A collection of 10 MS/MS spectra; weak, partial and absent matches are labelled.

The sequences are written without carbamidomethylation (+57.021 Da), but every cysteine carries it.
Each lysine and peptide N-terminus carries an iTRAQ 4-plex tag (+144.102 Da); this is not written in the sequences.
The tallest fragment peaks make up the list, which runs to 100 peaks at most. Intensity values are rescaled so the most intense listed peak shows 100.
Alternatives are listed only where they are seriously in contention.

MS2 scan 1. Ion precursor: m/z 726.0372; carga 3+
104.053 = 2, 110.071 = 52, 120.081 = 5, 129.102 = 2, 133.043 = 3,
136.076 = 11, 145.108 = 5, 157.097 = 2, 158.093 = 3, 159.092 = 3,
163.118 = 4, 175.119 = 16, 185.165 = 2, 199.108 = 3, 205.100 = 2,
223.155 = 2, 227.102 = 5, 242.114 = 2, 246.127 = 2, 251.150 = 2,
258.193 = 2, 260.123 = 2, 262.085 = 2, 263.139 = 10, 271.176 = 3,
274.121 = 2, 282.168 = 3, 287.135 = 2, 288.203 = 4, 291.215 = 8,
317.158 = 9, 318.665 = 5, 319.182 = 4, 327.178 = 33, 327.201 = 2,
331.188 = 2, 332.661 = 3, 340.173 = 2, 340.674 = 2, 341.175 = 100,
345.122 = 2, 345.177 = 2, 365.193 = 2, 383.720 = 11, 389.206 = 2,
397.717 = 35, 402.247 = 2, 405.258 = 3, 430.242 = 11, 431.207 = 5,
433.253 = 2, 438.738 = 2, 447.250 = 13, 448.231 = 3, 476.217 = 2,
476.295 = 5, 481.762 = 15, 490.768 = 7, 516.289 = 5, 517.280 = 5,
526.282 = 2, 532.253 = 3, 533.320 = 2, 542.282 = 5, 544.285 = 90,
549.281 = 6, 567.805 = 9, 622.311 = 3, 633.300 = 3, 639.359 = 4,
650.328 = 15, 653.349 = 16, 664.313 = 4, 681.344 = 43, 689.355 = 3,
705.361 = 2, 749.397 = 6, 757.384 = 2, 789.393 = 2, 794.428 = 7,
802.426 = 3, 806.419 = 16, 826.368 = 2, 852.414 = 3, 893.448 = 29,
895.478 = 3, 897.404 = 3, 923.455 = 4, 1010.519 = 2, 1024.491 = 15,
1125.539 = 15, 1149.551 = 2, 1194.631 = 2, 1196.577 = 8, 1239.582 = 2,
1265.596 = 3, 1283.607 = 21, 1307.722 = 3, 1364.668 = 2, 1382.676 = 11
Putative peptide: GDLNHLVSATMSGVTTCLR - near certain, 99%
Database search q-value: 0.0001 | Observed mass: 2175.090 Da | Stretches of unproven order: G1-D2
Peak annotations: 341.175 is b5++, 544.285 is b4, 110.071 is immonium H, 681.344 is b5, 397.717 is b6++, 893.448 is y8, 1283.607 is y12, 806.419 is y7, 175.119 is y1, 653.349 is a5, 481.762 is b8-H2O++, 1024.491 is y9, 650.328 is y5, 1125.539 is y10, 447.250 is b7++, 1382.676 is y13, 430.242 is b3, 317.158 is b2, 567.805 is b10-H2O++, 1196.577 is y11, 490.768 is b8++, 794.428 is b6, 549.281 is y4, 749.397 is y6, 517.280 is b9-H2O++, 145.108 is intact tag, 431.207 is y3-NH3, 516.289 is a4, 664.313 is b5-NH3, 288.203 is y2, 1265.596 is y12-H2O, 158.093 is y1-NH3, 332.661 is b5-NH3++, 271.176 is y2-NH3, 448.231 is y3, 133.043 is immonium C(cam), 633.300 is y5-NH3, 532.253 is y4-NH3, 526.282 is b9++, 246.127 is int CL-CO, 242.114 is int SAT-H2O, 389.206 is b6-NH3++, 157.097 is int GV, 438.738 is b7-NH3++, 129.102 is int GV-CO, 274.121 is int CL, 260.123 is int SAT, 104.053 is immonium M, 476.217 is int TTCL, 1364.668 is y13-H2O, 251.150 is int HL, 262.085 is int TC, 789.393 is y7-NH3, 402.247 is a3, 345.177 is int SGVT, 365.193 is int LNH, 223.155 is int HL-CO

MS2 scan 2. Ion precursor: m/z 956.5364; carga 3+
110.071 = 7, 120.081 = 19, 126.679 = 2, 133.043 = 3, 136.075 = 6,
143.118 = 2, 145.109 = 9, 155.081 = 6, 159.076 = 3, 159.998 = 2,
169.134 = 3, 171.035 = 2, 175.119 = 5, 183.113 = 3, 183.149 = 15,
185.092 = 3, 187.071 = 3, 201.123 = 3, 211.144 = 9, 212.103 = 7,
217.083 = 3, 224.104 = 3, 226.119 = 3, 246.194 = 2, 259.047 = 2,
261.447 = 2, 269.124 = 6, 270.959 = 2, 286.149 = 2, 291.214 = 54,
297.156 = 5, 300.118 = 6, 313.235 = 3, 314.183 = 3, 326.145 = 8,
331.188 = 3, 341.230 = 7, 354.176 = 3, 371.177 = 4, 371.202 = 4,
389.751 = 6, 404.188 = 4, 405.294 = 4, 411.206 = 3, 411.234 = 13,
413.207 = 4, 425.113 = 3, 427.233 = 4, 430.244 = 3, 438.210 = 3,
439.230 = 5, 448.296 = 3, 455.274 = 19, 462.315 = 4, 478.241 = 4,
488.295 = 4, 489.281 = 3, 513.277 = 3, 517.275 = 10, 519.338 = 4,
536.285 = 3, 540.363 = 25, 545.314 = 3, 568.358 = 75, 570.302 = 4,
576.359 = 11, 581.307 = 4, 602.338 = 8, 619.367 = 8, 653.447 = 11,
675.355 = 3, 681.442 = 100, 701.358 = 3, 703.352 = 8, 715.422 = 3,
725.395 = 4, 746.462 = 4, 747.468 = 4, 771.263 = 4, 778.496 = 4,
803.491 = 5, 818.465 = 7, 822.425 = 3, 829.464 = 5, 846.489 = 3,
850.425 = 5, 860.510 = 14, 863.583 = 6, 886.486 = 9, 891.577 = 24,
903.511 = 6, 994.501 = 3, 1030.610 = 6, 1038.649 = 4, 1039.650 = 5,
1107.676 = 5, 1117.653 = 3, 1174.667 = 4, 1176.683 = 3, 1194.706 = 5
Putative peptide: PVGGLLPLFSSPGGGGLGSGLGGGLGGGR[Deamidated]K - long shot, 35%
Observed mass: 2866.587 Da
Peak annotations: 681.442 is b6, 568.358 is b5, 291.214 is y1, 540.363 is a5, 891.577 is b8, 455.274 is b4, 120.081 is immonium F, 183.149 is int LP-CO, 653.447 is a6, 886.486 is y9-NH3, 211.144 is int LP, 145.109 is intact tag, 326.145 is int PGGGG, 619.367 is y5, 602.338 is y5-NH3, 341.230 is b2, 212.103 is int PGG, 863.583 is a8, 903.511 is y9, 155.081 is int PG, 269.124 is int PGGG, 829.464 is y8-NH3, 1194.706 is b11-H2O, 439.230 is int PGGGGL, 1039.650 is b9 isotope, 1107.676 is b10-H2O, 1038.649 is b9, 778.496 is b7, 488.295 is y3-NH3, 313.235 is a2, 185.092 is int SP, 545.314 is y4-NH3, 846.489 is y8, 448.296 is y2, 715.422 is y6-NH3

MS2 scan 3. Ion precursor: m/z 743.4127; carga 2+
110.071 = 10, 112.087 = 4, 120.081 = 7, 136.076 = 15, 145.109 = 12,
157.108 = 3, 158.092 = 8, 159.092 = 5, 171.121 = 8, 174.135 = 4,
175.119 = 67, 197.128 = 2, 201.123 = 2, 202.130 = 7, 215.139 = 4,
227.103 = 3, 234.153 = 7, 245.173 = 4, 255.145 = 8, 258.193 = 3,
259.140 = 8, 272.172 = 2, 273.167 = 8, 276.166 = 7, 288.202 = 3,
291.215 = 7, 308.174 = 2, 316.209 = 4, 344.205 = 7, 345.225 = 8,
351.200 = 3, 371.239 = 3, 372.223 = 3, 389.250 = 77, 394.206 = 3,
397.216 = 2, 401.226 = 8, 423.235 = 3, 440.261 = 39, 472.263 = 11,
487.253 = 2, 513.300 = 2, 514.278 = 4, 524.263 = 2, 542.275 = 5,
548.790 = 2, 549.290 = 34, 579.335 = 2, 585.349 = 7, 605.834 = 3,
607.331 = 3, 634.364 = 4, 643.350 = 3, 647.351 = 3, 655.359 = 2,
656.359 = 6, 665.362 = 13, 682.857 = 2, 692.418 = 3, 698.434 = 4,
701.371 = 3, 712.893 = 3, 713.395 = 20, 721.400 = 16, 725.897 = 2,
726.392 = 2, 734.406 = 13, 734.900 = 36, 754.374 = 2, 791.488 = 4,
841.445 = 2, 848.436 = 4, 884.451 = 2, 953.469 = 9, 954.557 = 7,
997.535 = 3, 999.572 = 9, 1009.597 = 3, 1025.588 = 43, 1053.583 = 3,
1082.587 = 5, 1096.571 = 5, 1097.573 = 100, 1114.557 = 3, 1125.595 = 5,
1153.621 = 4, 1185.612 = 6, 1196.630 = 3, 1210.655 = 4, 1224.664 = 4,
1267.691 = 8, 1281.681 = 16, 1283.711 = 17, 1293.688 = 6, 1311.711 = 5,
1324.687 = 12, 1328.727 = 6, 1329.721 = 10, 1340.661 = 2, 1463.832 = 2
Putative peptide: GAAGALLVYDITR with a sodium ion in place of a proton (+21.982 Da) (unlocalised) - very likely, 90%
Observed mass: 1484.811 Da
Peak annotations: 1097.573 is b10, 389.250 is y3, 175.119 is y1, 734.900 is precursor-NH3++, 1283.711 is a12, 136.076 is immonium Y, 734.406 is precursor-H2O++, 145.109 is intact tag, 472.263 is b5, 158.092 is y1-NH3, 273.167 is b2, 259.140 is y2-NH3, 401.226 is b4, 344.205 is b3, 202.130 is b1, 585.349 is b6, 276.166 is y2, 1293.688 is b12-H2O, 1311.711 is b12, 1125.595 is y10-NH3, 1210.655 is b11, 698.434 is b7, 316.209 is a3, 245.173 is a2, 112.087 is immonium R-NH3, 174.135 is a1, 215.139 is int IT, 607.331 is y11++, 371.239 is y3-H2O, 1196.630 is y11-NH3, 997.535 is y8-NH3, 372.223 is y3-NH3, 157.108 is y1-H2O, 197.128 is int IT-H2O, 884.451 is y7-NH3

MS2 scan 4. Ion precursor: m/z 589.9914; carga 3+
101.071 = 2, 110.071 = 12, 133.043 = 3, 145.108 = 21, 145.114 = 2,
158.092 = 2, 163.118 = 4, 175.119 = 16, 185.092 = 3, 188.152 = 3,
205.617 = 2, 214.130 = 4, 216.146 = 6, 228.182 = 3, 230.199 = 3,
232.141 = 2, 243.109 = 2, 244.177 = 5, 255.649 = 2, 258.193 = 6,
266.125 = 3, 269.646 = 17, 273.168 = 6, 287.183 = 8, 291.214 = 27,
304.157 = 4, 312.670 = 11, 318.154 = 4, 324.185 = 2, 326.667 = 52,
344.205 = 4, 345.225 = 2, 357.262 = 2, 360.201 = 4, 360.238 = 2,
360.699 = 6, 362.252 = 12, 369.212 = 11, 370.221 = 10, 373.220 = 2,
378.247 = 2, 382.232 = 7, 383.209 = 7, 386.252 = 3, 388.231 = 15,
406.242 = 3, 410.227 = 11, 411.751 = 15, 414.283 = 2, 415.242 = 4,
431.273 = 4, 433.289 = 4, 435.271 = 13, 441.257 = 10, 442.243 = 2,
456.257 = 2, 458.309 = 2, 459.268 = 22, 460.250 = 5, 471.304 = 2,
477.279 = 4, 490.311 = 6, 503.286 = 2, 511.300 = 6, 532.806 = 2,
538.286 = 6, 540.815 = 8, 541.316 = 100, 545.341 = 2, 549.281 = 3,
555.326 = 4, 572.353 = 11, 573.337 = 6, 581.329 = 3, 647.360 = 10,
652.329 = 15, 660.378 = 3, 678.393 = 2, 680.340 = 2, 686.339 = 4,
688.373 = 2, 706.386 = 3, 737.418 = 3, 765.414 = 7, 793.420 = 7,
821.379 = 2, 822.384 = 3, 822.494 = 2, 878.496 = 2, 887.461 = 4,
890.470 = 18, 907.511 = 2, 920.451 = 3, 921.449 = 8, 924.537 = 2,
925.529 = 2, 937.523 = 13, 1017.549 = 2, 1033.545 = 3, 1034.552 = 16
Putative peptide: GAHQNIIPSS[Formyl]TGAAK - toss-up, 45%; alternatively GAHQNIIPS[Formyl]STGAAK - long shot, 30%; alternatively GAHQNIIPSST[Formyl]GAAK - long shot, 15%
Same sequence; the site is what is uncertain.
Observed mass: 1766.952 Da
Peak annotations (top candidate): 326.667 is b5++, 291.214 is y1, 145.108 is intact tag, 890.470 is y8, 269.646 is b4++, 652.329 is b5, 362.252 is y2, 110.071 is immonium H, 410.227 is b3, 765.414 is b6, 383.209 is b6++, 793.420 is y7, 382.232 is a3, 273.168 is b2, 490.311 is y4, 538.286 is b4, 318.154 is b5-NH3++, 433.289 is y3, 706.386 is y6, 737.418 is a6, 101.071 is immonium Q, 878.496 is b7, 345.225 is y2-NH3, 688.373 is y6-H2O, 205.617 is b3++

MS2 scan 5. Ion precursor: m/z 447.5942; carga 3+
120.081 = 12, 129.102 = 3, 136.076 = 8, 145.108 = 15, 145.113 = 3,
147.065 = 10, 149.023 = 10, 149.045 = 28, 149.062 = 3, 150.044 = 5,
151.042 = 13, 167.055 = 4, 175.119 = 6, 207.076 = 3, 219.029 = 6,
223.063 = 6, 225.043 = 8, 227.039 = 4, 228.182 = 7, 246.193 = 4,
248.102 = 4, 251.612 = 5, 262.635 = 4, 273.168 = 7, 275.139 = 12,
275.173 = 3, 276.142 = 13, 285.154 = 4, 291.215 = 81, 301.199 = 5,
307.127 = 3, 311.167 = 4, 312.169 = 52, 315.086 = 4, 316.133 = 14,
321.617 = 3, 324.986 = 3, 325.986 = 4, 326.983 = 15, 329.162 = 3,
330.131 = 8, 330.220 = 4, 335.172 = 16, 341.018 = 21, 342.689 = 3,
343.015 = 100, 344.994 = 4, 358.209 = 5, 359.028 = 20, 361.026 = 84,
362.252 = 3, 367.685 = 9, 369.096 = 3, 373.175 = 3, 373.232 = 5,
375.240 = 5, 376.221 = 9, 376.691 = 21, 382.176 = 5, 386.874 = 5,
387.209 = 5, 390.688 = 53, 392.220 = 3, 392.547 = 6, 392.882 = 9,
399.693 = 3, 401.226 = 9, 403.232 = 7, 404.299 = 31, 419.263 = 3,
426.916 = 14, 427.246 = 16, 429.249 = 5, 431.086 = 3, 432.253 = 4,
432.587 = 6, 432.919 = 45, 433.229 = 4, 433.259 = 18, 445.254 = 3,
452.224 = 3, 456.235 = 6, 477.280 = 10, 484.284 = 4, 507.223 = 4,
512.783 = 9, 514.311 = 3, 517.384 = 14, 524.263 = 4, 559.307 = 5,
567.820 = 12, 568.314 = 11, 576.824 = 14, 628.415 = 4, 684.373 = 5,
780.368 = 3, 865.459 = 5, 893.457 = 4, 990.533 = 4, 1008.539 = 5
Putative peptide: QTALVELLK + a calcium ion in place of two protons (+37.947 Da) (site open) - very likely, 90%
Observed mass: 1339.761 Da
Peak annotations: 291.215 is y1, 404.299 is y2, 427.246 is b3-H2O, 145.108 is intact tag, 517.384 is y3, 273.168 is b1, 684.373 is y4, 484.284 is y7++, 392.220 is y5++, 445.254 is b3, 342.689 is y4++

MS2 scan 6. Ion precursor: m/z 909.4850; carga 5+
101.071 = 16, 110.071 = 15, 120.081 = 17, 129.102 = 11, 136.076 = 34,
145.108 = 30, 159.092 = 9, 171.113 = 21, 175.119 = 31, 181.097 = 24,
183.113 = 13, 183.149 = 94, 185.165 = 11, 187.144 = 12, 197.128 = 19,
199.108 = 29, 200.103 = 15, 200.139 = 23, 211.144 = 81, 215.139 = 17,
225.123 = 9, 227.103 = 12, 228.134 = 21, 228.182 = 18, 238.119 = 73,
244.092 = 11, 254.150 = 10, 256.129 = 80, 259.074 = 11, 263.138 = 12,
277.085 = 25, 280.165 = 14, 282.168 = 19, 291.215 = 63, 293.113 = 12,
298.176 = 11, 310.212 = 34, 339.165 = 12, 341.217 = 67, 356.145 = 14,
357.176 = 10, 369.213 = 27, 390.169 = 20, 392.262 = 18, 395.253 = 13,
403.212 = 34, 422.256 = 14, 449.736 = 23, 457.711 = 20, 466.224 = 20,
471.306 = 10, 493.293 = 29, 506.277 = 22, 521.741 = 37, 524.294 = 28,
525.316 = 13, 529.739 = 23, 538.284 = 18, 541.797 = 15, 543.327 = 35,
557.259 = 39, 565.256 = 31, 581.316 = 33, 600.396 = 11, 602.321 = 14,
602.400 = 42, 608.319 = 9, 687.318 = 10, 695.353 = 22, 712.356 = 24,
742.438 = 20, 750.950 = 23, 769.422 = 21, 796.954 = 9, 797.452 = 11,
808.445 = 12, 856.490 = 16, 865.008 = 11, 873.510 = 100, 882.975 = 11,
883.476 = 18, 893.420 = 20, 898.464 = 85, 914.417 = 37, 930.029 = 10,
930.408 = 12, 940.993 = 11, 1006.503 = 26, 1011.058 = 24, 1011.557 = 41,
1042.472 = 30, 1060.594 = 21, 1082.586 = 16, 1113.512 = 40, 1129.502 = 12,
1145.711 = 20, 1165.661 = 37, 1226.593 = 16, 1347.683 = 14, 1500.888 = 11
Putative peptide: HLEGMSDQAIM[Oxidation]ELNLPTGIPIVYELDQNLKPTKPMR with an M+3 precursor - likely, 75%; alternatively HLEGMSDQAIM[Oxidation]ELN[Deamidated]LPTGIPIVYELDQNLKPTKPMR with an M+2 precursor - long shot, 20%
The 1 Da shift has two readings: isotope or deamidation.
Observed mass: 4542.389 Da (M+3 peak)
Peak annotations (top candidate): 873.510 is y6, 256.129 is int PTG, 238.119 is int PTG-H2O, 341.217 is int LNL, 1011.557 is y14++ isotope, 1113.512 is b9, 557.259 is b9++, 914.417 is b7, 1165.661 is y17++, 521.741 is b8++, 403.212 is y3, 136.076 is immonium Y, 310.212 is int PIV, 581.316 is b4, 175.119 is y1, 1042.472 is b8, 145.108 is intact tag, 524.294 is b3, 369.213 is int LPTG, 712.356 is b5, 1011.058 is y14++, 750.950 is y10++, 1060.594 is y15++, 390.169 is int IM[Oxidation]E, 457.711 is b7++, 742.438 is y10-NH3++, 1145.711 is y7, 282.168 is b1, 101.071 is immonium Q, 856.490 is y6-NH3, 1226.593 is b10, 110.071 is immonium H, 602.321 is int PIVYE, 395.253 is b2, 339.165 is int ELN-H2O, 865.008 is y12++, 1500.888 is y10, 357.176 is int ELN, 687.318 is b11++, 471.306 is int KPT

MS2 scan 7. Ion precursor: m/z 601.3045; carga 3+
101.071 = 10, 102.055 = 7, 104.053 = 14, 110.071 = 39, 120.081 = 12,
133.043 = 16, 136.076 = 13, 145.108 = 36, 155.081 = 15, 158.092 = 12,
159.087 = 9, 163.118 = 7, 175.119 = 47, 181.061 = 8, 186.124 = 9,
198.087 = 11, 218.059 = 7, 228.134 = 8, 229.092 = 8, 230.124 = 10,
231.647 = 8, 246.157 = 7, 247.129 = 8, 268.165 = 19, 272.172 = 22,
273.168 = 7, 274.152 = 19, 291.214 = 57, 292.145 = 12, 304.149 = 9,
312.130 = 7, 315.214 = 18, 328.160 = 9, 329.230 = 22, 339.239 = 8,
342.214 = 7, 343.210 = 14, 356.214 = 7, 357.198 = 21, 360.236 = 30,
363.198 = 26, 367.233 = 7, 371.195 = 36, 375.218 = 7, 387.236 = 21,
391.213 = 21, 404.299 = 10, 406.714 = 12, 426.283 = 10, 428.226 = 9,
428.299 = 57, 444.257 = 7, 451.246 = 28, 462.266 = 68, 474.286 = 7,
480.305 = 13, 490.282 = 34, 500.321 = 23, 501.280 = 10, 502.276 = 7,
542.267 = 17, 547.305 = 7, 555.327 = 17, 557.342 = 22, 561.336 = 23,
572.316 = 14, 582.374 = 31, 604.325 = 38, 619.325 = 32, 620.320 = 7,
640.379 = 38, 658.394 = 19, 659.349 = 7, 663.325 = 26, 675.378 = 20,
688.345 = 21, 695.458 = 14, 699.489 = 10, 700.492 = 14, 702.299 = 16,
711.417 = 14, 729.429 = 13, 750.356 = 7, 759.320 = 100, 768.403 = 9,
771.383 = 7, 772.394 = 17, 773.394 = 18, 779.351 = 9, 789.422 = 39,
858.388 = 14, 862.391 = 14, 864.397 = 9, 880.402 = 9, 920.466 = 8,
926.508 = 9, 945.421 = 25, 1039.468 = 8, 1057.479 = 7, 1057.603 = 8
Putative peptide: EILGTAQSVGCNVD[Dehydrated]GR - very likely, 85%
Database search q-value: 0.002 | Observed mass: 1800.892 Da | Stretches of unproven order: V13-G15
Peak annotations: 759.320 is y7, 175.119 is y1, 640.379 is b5-H2O, 145.108 is intact tag, 945.421 is y9, 500.321 is b3, 557.342 is b4, 387.236 is b2, 274.152 is b1, 658.394 is b5, 542.267 is y5, 133.043 is immonium C(cam), 702.299 is y6, 711.417 is b6-H2O, 858.388 is y8, 729.429 is b6, 158.092 is y1-NH3, 101.071 is immonium Q, 926.508 is b8-H2O, 428.226 is y4, 312.130 is y3-NH3, 102.055 is immonium E, 246.157 is a1

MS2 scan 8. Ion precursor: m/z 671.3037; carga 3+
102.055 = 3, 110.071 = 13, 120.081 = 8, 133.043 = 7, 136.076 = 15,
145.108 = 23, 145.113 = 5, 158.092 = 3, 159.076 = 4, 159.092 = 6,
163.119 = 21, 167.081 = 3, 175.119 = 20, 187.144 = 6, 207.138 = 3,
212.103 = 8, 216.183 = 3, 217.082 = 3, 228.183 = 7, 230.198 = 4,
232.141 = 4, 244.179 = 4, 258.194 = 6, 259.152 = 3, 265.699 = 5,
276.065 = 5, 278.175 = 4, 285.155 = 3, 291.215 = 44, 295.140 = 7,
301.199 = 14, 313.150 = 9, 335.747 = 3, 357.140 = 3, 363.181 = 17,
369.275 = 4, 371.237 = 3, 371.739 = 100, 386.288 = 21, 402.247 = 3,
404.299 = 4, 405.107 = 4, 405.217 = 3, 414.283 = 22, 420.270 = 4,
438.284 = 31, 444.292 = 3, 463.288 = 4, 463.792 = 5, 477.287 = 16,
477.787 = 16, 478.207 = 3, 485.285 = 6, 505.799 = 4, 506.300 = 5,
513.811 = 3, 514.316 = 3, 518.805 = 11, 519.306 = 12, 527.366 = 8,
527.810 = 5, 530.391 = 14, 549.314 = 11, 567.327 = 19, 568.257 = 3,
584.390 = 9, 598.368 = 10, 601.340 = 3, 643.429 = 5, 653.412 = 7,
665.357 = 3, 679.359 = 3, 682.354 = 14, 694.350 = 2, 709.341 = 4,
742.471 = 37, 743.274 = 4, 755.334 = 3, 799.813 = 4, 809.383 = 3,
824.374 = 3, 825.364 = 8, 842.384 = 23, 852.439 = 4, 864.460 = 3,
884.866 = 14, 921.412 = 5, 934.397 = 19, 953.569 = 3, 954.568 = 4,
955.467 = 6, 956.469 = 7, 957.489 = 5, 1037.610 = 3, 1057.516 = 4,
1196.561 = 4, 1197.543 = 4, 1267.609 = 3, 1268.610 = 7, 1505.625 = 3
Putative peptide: VGLIGSCTNSSYEDMGR and a sodium ion in place of a proton (+21.982 Da), position not fixed by the fragments - very likely, 90%
Observed mass: 2010.889 Da
Peak annotations: 145.108 is intact tag, 414.283 is b3, 386.288 is a3, 175.119 is y1, 363.181 is y3, 136.076 is immonium Y, 884.866 is y16++, 301.199 is b2, 584.390 is b5, 527.366 is b4, 653.412 is b6-H2O, 133.043 is immonium C(cam), 743.274 is y13++, 799.813 is y14++, 232.141 is y2, 244.179 is b1, 158.092 is y1-NH3, 216.183 is a1, 478.207 is y4

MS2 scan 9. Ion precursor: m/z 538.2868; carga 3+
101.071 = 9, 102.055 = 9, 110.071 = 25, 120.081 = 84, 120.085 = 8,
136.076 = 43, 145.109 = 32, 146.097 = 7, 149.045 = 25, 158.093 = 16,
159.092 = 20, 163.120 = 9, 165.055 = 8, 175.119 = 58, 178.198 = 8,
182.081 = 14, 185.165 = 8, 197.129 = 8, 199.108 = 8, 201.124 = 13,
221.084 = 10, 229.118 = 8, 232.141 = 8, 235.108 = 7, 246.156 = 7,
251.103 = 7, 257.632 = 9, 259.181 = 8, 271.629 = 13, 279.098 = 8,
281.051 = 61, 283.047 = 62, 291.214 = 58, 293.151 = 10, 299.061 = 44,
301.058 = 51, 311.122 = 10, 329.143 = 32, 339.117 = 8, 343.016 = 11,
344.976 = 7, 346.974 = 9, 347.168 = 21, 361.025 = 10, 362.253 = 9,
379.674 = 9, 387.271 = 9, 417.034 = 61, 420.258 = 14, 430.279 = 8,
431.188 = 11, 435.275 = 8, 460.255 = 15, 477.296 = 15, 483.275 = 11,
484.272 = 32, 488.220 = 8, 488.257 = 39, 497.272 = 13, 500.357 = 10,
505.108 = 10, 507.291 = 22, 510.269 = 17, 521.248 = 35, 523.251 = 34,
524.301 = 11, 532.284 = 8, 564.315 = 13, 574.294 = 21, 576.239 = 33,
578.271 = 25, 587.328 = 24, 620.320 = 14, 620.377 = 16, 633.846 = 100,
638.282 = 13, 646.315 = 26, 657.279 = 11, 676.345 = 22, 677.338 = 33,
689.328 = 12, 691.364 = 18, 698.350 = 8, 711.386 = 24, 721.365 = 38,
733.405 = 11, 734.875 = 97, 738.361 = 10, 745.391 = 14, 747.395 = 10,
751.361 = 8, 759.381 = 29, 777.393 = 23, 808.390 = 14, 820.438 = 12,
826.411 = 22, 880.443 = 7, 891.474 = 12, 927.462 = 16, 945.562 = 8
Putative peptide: no peptide assigned
Observed mass: 1611.839 Da

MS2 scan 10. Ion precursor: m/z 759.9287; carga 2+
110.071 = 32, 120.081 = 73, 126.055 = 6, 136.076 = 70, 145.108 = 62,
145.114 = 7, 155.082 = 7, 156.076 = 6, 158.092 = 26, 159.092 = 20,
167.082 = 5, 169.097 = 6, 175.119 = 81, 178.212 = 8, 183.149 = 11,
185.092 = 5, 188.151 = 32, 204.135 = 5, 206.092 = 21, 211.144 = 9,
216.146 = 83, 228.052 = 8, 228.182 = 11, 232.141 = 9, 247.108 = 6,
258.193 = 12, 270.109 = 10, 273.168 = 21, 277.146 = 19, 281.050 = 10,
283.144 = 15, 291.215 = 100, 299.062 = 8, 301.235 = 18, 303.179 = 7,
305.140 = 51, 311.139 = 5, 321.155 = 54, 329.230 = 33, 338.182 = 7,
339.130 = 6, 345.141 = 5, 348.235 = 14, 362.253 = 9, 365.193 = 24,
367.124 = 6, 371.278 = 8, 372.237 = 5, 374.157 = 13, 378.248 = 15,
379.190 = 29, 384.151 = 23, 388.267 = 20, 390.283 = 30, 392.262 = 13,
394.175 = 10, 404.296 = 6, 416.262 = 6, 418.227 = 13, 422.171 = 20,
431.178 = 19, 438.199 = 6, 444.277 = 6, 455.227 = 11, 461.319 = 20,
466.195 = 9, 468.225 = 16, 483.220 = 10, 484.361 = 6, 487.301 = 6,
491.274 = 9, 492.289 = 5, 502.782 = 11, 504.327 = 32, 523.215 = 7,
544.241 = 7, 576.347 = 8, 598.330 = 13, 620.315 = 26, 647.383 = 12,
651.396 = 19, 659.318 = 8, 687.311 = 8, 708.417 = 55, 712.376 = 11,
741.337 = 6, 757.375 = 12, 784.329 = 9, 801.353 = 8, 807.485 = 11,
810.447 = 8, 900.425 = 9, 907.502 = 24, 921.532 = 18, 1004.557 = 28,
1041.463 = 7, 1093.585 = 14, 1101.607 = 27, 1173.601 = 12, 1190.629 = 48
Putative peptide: ALPGDNVGFNVK - near certain, 99%
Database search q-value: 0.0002 | Observed mass: 1517.843 Da | Stretches of unproven order: G4-D5
Peak annotations: 291.215 is y1, 216.146 is b1, 120.081 is immonium F, 145.108 is intact tag, 708.417 is y5, 1190.629 is y10, 329.230 is b2, 188.151 is a1, 504.327 is y3, 390.283 is y2, 384.151 is int PGDN, 651.396 is y4, 921.532 is y7, 301.235 is a2, 1093.585 is y9, 598.330 is b5, 1173.601 is y10-NH3, 807.485 is y6, 712.376 is b6, 483.220 is int PGDNV, 270.109 is int PGD, 487.301 is y3-NH3

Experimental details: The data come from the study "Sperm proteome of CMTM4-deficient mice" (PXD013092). The sample under study is from Mus musculus. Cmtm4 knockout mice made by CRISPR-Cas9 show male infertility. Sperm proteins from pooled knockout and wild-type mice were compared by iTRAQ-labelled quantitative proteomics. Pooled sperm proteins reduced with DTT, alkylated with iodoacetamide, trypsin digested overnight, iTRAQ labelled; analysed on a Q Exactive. Sample conditions: material: sperm; itraq mix: Cmtm4 knockout and wild type. Peptides were generated by digestion with trypsin. Instrument used: Q Exactive.